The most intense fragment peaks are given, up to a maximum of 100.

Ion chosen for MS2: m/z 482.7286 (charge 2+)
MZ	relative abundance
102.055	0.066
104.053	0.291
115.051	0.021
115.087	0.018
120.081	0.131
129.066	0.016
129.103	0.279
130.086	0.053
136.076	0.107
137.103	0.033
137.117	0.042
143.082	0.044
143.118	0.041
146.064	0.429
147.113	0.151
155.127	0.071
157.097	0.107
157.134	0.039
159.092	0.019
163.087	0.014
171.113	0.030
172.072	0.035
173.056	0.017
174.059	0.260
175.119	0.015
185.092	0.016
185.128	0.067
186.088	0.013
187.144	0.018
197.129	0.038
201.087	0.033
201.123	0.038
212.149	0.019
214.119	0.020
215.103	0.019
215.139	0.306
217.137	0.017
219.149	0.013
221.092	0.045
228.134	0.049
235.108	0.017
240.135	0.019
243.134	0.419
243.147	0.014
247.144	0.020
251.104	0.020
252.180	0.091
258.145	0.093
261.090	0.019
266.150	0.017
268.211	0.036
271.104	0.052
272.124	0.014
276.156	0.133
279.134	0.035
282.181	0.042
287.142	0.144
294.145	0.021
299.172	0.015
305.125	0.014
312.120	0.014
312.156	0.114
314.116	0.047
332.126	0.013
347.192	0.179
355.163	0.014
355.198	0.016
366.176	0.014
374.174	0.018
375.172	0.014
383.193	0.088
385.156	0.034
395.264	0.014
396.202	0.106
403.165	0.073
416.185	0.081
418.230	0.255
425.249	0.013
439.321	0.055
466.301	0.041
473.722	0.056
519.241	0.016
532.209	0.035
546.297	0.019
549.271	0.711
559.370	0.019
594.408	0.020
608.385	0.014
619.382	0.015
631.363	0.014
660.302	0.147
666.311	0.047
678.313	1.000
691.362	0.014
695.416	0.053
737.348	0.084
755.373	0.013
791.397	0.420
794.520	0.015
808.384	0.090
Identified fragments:
102.06  imm. E
104.05  imm. M
115.09  AA-CO internal
129.10  y1-H2O
130.09  y1-NH3
143.08  AA internal
146.06  a1
147.11  y1
174.06  b1
201.09  AE internal
215.14  IE-CO internal
243.13  IE internal
258.15  y2-H2O
261.09  EM internal
272.12  AAE internal
276.16  y2
287.14  b2
314.12  EMA-H2O internal
332.13  EMA internal
347.19  y3
374.17  IEM internal
396.20  y7++
403.17  EMAA internal
416.19  b3
418.23  y4
473.72  precursor-H2O++
549.27  y5
660.30  y6-H2O
678.31  y6
791.40  y7
Leading candidate: [Acetyl]-MIEMAAEK
Certainty: confident
Elemental formula: C40H69N9O14S2 | Explained intensity: 71% | Bonds covered: 7 of 7 | Species: Homo sapiens | Measured neutral mass: 963.443 Da | Order taken from the database: none

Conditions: Organism: Homo sapiens. Recorded for this sample: material: cells; strain: 143B.TK- and its rho0 derivative (mixed); method: SILAC labelling, Q Exactive; silac mix: rho0 cells versus parental 143B.TK- cells. The peptides come from proteins digested with trypsin. How were the ions fragmented? By HCD.